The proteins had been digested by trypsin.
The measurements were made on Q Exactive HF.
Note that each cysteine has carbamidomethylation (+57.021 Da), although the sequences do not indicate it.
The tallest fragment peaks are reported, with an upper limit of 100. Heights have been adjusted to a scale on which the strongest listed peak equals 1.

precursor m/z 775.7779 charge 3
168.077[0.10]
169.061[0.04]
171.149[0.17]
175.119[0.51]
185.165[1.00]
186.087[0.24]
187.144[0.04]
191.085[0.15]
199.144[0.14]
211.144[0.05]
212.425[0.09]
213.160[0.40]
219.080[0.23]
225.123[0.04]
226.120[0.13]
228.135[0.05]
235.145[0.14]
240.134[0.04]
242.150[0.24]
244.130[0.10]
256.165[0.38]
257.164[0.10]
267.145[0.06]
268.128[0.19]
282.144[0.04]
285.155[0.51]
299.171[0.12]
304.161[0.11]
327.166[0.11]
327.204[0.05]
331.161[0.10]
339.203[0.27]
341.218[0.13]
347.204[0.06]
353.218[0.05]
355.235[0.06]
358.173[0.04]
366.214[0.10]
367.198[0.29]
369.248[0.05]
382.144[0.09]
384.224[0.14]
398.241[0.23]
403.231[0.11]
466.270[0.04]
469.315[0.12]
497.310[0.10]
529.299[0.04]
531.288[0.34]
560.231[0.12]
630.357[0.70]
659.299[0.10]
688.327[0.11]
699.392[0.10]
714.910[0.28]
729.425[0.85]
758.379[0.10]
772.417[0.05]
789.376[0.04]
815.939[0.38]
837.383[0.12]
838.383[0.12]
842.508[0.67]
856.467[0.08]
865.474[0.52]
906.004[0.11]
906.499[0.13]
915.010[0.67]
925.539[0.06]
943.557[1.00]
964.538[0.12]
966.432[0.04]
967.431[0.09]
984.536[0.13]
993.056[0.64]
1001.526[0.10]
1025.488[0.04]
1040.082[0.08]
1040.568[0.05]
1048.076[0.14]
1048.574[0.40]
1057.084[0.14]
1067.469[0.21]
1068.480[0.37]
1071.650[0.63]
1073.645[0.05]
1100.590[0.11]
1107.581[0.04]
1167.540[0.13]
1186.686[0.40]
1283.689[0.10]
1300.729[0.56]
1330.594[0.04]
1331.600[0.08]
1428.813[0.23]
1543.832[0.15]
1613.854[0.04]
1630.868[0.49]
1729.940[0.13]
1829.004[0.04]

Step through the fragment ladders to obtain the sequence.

Charge 3+ and m/z 775.7779 put the neutral mass of the precursor at 2324.312 Da.

y fragments, read from the C-terminus, starting with one water and one proton (19.018):
y1 175.119: +156.101 = R
y2 304.161: +129.042 = E
y3 403.231: +99.070 = V
y4 531.288: +128.057 = Q
y5 630.357: +99.069 = V
y6 729.425: +99.068 = V
y7 842.508: +113.083 = L/I
y8 943.557: +101.049 = T
y9 1071.650: +128.093 = K
y10 1186.686: +115.036 = D
y11 1300.729: +114.043 = N
y12 1428.813: +128.084 = K
y13 1543.832: +115.019 = D
y14 1630.868: +87.036 = S
y15 1729.940: +99.072 = V
y16 1829.004: +99.064 = V
Between the last y ion and the whole peptide (MH+): 496.32 = residues not identified by this step

Take a proton (1.007) as the start and read the b series from the N-terminus:
b2 213.160: +212.153 = maybe L/I + V; order not shown
b3 341.218: +128.058 = Q
b4 398.241: +57.023 = G
b5 497.310: +99.069 = V

Sequence with mass gaps: <212.153>QGVVVSDKNDKTLVVQVER. Any L could be I.

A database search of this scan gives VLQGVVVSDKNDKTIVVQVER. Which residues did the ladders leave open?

The gap of 212.153 is VL, calculated 212.152.
The peptide's calculated mass is 2324.306 Da.

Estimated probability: 99%
Ions assigned:
ion	m/z
int. VV-28	171.149
y1	175.119
a2	185.165
int. QG	186.087
int. VV	199.144
b2	213.160
int. VQ	228.135
int. LQ	242.150
int. DK	244.130
int. GVV	256.165
int. QGV	285.155
int. LQG	299.171
y2	304.161
int. VVQ	327.204
int. SDK	331.161
b3	341.218
int. GVVV	355.235
int. DKN	358.173
int. QGVV	384.224
b4	398.241
y3	403.231
a5	469.315
b5	497.310
y4	531.288
y5	630.357
y12^2+	714.910
y6	729.425
y13^2+	772.417
y14^2+	815.939
y7	842.508
y15-18^2+	856.467
y15^2+	865.474
y16-18^2+	906.004
y16-17^2+	906.499
y16^2+	915.010
y8-18	925.539
y8	943.557
y17^2+	964.538
y18-17^2+	984.536
y18^2+	993.056
y19-18^2+	1048.076
y19-17^2+	1048.574
y19^2+	1057.084
y9	1071.650
y10	1186.686
y11-17	1283.689
y11	1300.729
y12	1428.813
y13	1543.832
y14-17	1613.854
y14	1630.868
y15	1729.940
y16	1829.004
Likely also present: SMYVTEFNNDTAR (2+, m/z 774.34): b2 219.080, y3 347.204, b3 382.144, y7 837.383, y8 966.432, y9 1067.469